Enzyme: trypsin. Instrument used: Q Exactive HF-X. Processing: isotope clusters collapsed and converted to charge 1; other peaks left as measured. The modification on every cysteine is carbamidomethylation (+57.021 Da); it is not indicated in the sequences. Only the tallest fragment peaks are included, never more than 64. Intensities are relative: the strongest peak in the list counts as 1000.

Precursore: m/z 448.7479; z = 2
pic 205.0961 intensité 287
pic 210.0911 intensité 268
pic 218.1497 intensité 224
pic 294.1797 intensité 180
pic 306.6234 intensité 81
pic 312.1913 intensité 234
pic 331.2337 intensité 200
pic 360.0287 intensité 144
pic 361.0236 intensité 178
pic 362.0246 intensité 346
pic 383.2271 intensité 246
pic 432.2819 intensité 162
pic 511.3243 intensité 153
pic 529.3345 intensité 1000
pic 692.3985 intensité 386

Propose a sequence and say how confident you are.
GFYPTLAK, 0.99

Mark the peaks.
y5 = 529.3345, y6 = 692.3985, b2 = 205.0961, internal PTLA = 383.2271, internal PTL = 312.1913, y2 = 218.1497, y3 = 331.2337, internal PTL-H2O = 294.1797, y4 = 432.2819, y5-H2O = 511.3243

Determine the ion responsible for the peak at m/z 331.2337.
m/z 331.2337 is assigned as y3, that is, the last 3 residues (LAK), charge 1+.